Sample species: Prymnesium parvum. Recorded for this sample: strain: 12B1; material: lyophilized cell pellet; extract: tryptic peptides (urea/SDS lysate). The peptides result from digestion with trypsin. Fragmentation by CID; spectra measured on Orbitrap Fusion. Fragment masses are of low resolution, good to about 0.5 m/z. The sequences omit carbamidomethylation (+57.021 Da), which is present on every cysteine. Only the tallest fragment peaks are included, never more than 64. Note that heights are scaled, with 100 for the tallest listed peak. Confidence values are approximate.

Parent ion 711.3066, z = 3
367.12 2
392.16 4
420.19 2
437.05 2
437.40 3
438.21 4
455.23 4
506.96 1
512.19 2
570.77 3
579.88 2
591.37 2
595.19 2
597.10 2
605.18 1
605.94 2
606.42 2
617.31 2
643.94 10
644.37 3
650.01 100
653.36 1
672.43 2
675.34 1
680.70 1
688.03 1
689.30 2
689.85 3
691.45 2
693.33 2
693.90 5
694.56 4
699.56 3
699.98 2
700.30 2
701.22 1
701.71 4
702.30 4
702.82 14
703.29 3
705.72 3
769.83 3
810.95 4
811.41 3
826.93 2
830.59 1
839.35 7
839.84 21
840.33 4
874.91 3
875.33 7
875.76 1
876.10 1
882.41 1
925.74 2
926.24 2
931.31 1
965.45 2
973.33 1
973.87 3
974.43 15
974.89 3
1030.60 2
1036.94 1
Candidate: ANPTAGGDVNDGGFHGDNFNR 90%
Modifications: none
Theoretical neutral mass: 2130.9104 Da
Explained intensity: 44%
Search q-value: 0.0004
Organism: Prymnesium parvum
Neutral mass: 2130.898 Da
Marked peaks:
b5-NH3 438.21
b5 455.23
b6 512.19
y19-H2O 3+ or y19-NH3 3+ 643.94
y19 3+ 650.01
y15 2+ 810.95
y16 2+ 839.35
y17 2+ 874.91
y19 2+ 973.87